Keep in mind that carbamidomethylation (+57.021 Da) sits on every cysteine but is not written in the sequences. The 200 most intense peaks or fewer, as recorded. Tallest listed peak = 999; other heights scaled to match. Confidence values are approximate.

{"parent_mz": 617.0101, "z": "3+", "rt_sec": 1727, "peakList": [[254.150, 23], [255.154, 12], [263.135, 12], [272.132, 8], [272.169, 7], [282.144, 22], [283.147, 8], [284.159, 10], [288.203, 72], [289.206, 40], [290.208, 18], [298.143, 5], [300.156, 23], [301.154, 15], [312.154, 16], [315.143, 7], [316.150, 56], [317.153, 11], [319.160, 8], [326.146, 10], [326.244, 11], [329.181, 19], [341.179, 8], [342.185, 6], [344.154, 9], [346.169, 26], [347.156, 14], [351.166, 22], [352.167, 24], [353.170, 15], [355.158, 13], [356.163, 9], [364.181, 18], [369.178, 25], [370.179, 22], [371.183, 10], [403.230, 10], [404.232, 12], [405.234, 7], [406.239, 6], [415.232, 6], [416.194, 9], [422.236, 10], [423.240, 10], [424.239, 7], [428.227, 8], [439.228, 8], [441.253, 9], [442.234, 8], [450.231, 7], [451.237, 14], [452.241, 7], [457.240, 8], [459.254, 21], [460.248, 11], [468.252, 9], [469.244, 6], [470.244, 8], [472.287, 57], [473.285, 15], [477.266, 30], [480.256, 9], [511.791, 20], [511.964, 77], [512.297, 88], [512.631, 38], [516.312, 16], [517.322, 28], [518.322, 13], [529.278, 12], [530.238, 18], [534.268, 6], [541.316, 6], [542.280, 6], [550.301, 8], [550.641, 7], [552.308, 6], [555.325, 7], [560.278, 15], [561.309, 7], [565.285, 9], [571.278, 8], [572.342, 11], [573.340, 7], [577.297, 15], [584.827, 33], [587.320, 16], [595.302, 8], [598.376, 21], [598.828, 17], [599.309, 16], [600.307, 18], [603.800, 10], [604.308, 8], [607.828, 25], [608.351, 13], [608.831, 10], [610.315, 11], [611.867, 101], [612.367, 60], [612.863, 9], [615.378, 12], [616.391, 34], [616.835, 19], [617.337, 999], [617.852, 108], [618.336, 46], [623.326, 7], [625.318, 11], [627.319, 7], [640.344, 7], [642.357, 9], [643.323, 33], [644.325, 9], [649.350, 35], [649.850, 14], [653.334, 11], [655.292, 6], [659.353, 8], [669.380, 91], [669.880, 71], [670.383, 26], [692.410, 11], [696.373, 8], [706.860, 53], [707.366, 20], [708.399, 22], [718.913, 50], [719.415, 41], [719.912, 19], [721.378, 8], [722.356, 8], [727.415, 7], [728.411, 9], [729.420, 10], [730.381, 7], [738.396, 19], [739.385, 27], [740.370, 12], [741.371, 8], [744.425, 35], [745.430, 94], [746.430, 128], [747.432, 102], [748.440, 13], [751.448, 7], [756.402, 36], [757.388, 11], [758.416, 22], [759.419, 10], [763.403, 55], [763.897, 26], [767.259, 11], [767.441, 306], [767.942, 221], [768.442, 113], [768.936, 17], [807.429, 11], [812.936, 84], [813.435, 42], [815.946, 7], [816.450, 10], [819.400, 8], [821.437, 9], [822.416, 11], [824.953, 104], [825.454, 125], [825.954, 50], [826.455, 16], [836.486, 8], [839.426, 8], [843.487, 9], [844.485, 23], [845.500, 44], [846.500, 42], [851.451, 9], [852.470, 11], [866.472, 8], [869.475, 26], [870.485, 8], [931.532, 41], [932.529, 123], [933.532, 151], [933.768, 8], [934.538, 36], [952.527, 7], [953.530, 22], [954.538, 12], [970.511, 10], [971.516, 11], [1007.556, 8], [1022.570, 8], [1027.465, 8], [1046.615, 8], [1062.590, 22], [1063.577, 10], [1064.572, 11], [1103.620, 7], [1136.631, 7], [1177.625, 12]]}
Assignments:
288.20: y2
472.29: y4
587.32: y5
555.33: y10 2+
611.87: y11 2+
669.38: y12 2+
718.91: y13 2+
767.44: y14 2+
511.96: y14 3+
824.95: y15 2+
550.30: y15 3+
316.15: b3
815.95: y15-H2O 2+
298.14: b3-H2O
254.15: internal PGV
312.15: internal DPV
317.15: b3 13C
512.30: y14 3+ 13C
512.63: y14 3+ 13C2
612.37: y11 2+ 13C
612.86: y11 2+ 13C2
669.88: y12 2+ 13C
670.38: y12 2+ 13C2
719.42: y13 2+ 13C
719.91: y13 2+ 13C2
767.94: y14 2+ 13C
768.44: y14 2+ 13C2
816.45: y15-H2O 2+ 13C
825.45: y15 2+ 13C
825.95: y15 2+ 13C2
826.46: y15 2+ 13C3
Call: SLDPVDLRPGVLDSPLR - 99%
Mods: none
Precursor error: -1.1 ppm
Bond coverage: 9 of 16
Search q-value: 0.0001
Source protein: Acetyltransferase, GNAT family (MXAN_4594, Q1D3L1)
Observed mass: 1848.008 Da

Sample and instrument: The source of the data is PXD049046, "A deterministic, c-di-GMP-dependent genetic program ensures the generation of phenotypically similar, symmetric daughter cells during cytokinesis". Organism(s): Myxococcus xanthus. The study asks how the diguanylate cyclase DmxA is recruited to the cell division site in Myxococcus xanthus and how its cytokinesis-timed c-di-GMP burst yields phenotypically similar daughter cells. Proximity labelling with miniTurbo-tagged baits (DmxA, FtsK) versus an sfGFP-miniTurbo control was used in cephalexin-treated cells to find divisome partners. Conditions of this sample: material: cells; treatment: biotin 100 µM and cephalexin 35 µg/ml; time: 4 h; medium: 1% CTT liquid medium; extract: streptavidin enrichment of biotinylated proteins, on-bead tryptic digest. Proteins were cut into peptides with trypsin. Acquired on Orbitrap Exploris 480 with HCD.